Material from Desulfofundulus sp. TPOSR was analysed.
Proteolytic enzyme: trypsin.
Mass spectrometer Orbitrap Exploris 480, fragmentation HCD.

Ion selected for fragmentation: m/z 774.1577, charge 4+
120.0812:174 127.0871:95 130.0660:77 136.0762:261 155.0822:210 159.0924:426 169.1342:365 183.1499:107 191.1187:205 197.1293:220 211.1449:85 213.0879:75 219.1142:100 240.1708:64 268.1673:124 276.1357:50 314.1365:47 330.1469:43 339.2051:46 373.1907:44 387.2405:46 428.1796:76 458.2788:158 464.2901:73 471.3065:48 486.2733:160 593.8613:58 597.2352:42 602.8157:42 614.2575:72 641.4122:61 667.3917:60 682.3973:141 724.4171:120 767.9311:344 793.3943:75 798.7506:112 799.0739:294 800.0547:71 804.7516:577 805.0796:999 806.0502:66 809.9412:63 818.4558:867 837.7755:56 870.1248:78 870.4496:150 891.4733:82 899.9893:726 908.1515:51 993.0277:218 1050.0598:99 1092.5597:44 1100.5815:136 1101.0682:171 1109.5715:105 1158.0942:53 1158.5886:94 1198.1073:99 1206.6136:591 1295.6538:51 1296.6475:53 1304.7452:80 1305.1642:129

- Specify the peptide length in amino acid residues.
  27 residues.

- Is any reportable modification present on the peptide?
  None.

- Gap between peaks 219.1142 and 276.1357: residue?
  Peak-to-peak difference 57.0215; matches glycine (G), residue mass 57.0215.

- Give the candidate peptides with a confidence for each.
  AFGPLPVPDTNWYTSNFFRLEAVAKPR
Conf.: high

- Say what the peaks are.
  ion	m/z
y4	471.3065
y6	641.4122
y10 2+	593.8613
y11 2+	667.3917
y12 2+	724.4171
y13 2+	767.9311
y14 2+	818.4558
y15 2+	899.9893
y16 2+	993.0277
y17 2+	1050.0598
y18 2+	1100.5815
y19 2+	1158.0942
y20 2+	1206.6136
y20 3+	804.7516
y21 3+	837.7755
y22 3+	870.1248
b2	219.1142
b3	276.1357
b4	373.1907
b5	486.2733
b7	682.3973
b11	1109.5715
b12	1295.6538
y14-NH3 2+	809.9412
y15-NH3 2+	891.4733
y20-NH3 2+	1198.1073
b11-NH3	1092.5597
a2	191.1187
a5	458.2788
internal-GP-CO	127.0871
internal-GP	155.0822
internal-PV-CO	169.1342
internal-PL-CO	183.1499
internal-PV	197.1293
internal-PL	211.1449
internal-PD	213.0879
internal-GPL	268.1673
internal-PDT	314.1365
internal-PDTN	428.1796
internal-PDTNW	614.2575
imm F	120.0812
imm Y	136.0762
imm W	159.0924
y20 3+ isotope	805.0796
y19 2+ isotope	1158.5886
b12 isotope	1296.6475